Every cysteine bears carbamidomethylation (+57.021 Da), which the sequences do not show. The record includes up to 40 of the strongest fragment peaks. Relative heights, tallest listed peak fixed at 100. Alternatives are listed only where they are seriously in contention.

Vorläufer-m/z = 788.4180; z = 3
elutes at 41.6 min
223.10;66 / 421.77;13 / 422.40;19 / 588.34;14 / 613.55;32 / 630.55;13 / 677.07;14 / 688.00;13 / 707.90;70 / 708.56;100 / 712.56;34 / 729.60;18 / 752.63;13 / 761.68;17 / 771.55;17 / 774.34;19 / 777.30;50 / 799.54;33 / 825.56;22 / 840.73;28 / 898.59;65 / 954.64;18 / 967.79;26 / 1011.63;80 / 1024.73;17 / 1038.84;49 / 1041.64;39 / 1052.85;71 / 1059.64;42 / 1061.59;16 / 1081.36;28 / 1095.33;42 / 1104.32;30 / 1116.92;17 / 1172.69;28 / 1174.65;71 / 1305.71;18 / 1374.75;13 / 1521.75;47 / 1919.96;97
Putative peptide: LEGLRDDVLYMSELVADRLR (99%)
Modifications: none
Monoisotopic mass: 2362.2315 Da
Precursor error: +0.3 ppm
Matched intensity: 58%
Bonds covered: 12 of 19
Precursor neutral mass: 2362.232 Da
Order not fixed by the main ion series: L1-E2, G3-D6, V8-L9, S12-E13, A16-D17
Peaks accounted for:
421.77: y7++
630.55: y5+
677.07: y11++
688.00: b12-H2O++
707.90: y18+++
729.60: y6+
752.63: b13-H2O++
761.68: b13++
774.34: y13-H2O++ or y13-NH3++
799.54: b7+
825.56: y7-NH3+
840.73: y14++
954.64: y8-NH3+
967.79: y16-NH3++
1011.63: b9+
1038.84: b18++
1041.64: y9-NH3+
1095.33: b19++
1116.92: y19-H2O++
1172.69: y10-NH3+
1174.65: b10+
1305.71: b11+
1374.75: b12-H2O+
1521.75: b13+
1919.96: b17+

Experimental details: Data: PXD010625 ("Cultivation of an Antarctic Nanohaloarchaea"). The sample: run type: fraction series; organism: Candidatus Nanohaloarchaeum antarcticus with Halorubrum lacusprofundi (enrichment co-culture); material: cells (whole cell protein extract); extract: SDS-PAGE gel slice, in-gel trypsin digest; fraction: gel slice below 52 kDa. The peptides result from digestion with trypsin. Measured on Orbitrap Fusion Lumos. Fragment tolerance: 0.5 m/z.